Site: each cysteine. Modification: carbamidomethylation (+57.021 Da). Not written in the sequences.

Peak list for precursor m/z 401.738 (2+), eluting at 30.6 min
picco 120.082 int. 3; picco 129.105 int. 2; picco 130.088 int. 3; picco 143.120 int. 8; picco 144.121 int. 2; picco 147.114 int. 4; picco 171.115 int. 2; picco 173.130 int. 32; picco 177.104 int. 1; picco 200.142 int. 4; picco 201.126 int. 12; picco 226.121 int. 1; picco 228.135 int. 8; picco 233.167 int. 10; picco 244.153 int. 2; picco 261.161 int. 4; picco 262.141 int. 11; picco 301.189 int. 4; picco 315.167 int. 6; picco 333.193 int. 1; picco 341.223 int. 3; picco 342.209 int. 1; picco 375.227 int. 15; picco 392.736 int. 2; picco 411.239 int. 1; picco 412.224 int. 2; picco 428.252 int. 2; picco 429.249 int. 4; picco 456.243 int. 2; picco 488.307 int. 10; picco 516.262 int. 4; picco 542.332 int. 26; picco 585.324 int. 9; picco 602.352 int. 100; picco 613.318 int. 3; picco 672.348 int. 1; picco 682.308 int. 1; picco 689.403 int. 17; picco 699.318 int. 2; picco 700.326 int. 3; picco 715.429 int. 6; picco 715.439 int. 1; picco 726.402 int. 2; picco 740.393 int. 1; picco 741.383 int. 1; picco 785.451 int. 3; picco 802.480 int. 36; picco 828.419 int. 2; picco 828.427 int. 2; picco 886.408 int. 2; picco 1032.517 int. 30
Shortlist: {"SLNILDK": "90%"}
PTMs: none; Chemical formula: C35H63N9O12; Bond coverage: 6 of 6
Assignments:
ion	m/z
y1	147.114
y2	262.141
y3	375.227
y4	488.307
y5	602.352
y6	715.439
b2	201.126
b3	315.167
b4	428.252
y1-NH3	130.088
y5-NH3	585.324
a2	173.130
prec-H2O++	392.736
internal LN-CO	200.142
internal LN	228.135
internal LNI	341.223

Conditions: The peptides result from digestion with trypsin.